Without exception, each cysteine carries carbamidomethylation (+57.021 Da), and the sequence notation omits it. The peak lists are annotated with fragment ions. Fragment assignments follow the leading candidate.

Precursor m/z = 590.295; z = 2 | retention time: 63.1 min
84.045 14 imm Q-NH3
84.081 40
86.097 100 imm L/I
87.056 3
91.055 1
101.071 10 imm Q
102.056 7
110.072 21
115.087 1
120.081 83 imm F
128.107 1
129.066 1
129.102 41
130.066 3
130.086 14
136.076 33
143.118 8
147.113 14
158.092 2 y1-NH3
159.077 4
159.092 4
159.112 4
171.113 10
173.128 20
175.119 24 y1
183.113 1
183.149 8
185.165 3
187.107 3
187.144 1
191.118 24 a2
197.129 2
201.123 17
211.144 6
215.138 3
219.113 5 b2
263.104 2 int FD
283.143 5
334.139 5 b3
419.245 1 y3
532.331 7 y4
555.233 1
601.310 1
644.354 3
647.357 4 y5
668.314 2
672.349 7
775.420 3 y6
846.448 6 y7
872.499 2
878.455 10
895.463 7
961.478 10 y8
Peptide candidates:
1) AFDAQDLLMR [99%]
Molecular formula: C51H82N14O16S | Calculated monoisotopic mass: 1178.5754 Da | Share of listed intensity explained: 49% | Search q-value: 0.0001 | Precursor neutral mass: 1178.575 Da | Residues whose order the peaks leave open: A1-F2, L8-M9

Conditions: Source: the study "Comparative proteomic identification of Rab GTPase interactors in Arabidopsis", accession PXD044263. The sample material stems from Arabidopsis thaliana. Liquid-grown seedling roots treated with NAA; DTSSP crosslinking, microsome solubilisation in CHAPS, anti-GFP magnetic bead co-IP; short SDS-PAGE, in-gel trypsin digestion; C18 nanoLC 60 min gradient, Q Exactive HF, top-12 HCD. Experimental condition: strain: Col-0; material: roots; treatment: naphthyl acetic acid; dose: 5 µM; time: 3 days after treatment (17 days growth); medium: 0.3x Murashige and Skoog, 1% sucrose, liquid; extract: anti-GFP co-immunoprecipitation of crosslinked microsomes. The proteins had been digested by trypsin.